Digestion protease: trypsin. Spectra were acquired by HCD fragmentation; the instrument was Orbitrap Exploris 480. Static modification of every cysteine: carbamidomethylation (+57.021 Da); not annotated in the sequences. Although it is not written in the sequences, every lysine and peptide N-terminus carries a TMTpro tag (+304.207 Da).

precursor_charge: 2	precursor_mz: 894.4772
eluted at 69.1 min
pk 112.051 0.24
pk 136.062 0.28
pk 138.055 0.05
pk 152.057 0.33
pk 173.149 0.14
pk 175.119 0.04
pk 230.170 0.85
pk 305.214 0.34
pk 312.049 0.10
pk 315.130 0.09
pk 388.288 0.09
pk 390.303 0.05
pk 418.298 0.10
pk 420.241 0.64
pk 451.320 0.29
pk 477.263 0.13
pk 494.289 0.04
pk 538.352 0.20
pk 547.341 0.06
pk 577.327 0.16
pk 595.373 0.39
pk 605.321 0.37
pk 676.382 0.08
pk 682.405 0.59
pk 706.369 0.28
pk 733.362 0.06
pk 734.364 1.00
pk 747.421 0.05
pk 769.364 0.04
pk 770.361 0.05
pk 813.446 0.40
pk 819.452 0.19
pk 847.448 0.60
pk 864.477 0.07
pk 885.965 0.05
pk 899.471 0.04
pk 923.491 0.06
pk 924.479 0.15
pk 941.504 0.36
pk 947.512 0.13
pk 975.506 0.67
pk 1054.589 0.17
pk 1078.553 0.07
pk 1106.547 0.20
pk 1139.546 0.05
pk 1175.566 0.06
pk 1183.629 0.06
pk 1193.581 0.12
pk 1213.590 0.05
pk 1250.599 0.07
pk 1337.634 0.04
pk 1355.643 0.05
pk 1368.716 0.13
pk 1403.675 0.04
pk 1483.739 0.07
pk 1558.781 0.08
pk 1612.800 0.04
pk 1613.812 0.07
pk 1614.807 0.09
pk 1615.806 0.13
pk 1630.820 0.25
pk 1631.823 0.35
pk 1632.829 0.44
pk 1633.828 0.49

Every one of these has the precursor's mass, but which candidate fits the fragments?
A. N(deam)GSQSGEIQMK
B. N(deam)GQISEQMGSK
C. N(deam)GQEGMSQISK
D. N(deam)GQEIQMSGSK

D
Matched b and y fragment ions: 6 for A, 11 for B, 11 for C and 19 for D.

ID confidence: firm
Annotated peaks: b4 at 734.364; b6 at 975.506; b1 at 420.241; b5 at 847.448; y4 at 682.405; y5 at 813.446; y3 at 595.373; b3 at 605.321; y6 at 941.504; intact tag at 305.214; y1 at 451.320; a4 at 706.369; y2 at 538.352; b7 at 1106.547; a5 at 819.452; y7 at 1054.589; a3 at 577.327; y6-NH3 at 924.479; y10 at 1368.716; a6 at 947.512; b2 at 477.263; b8 at 1193.581; internal-GQE at 315.130; b9 at 1250.599; a7 at 1078.553; y8 at 1183.629; b8-H2O at 1175.566; y6-H2O at 923.491; prec-NH3 2+ at 885.965; b10 at 1337.634